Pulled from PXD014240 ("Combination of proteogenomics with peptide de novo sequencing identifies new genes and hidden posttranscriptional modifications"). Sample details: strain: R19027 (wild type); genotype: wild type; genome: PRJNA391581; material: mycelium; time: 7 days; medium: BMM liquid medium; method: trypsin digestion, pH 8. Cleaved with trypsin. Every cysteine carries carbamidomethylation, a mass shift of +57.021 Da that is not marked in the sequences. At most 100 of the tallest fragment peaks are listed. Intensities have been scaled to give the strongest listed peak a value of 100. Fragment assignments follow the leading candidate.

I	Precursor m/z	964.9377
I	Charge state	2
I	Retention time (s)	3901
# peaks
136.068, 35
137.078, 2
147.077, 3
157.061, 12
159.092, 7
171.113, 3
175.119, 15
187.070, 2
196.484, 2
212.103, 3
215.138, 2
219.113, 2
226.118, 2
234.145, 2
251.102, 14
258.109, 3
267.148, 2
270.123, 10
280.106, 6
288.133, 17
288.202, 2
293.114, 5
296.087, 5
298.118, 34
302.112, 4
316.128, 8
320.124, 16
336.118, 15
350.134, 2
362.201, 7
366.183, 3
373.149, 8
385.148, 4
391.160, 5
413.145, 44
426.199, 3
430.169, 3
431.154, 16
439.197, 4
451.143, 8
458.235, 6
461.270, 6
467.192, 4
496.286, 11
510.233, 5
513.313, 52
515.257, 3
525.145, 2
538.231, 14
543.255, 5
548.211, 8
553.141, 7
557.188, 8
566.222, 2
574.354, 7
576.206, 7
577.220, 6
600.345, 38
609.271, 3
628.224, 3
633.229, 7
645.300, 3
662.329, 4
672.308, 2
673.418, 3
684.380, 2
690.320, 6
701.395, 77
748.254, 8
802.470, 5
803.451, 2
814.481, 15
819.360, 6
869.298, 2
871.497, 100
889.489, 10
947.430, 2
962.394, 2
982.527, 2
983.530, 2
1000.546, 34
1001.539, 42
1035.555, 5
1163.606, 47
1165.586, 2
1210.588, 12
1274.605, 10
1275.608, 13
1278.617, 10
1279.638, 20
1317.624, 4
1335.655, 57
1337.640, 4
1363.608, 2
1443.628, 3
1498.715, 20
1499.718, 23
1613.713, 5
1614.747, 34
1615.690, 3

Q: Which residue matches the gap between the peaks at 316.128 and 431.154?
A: The interval measures 115.026 and matches aspartate (D), residue mass 115.027.

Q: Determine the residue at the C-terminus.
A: R, arginine.

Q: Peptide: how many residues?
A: Its length is 16 residues.

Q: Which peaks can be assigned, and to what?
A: 175.12 y1 +R, 288.20 y2 +I, 513.31 y4 +PQ, 600.35 y5 +S, 701.40 y6 +T, 814.48 y7 +I, 871.50 y8 +G, 1000.55 y9 +E, 1163.61 y10 +Y, 1278.62 y11 +D, 1335.66 y12 +G, 1498.72 y13 +Y, 316.13 b2 +EW, 431.15 b3 +D, 496.29 y4-NH3, 982.53 y9-H2O, 1317.62 y12-H2O, 298.12 b2-H2O, 413.15 b3-H2O, 576.21 b4-H2O, 633.23 b5-H2O, 748.25 b6-H2O, 288.13 a2, 171.11 GI internal, 187.07 EG internal, 215.14 IT internal, 226.12 PQ internal, 293.11 YE internal, 302.11 WD internal, 336.12 DYG internal, 350.13 YEG internal, 451.14 DYGD internal, 159.09 W immonium, 983.53 y9-H2O M+1, 1499.72 y13 M+1

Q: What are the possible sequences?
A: EWDYGDYEGITSPQIR (high)

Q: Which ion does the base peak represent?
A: What appears at m/z 871.497 is y8, namely the last 8 residues (GITSPQIR), charge 1+.

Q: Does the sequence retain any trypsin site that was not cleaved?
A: No.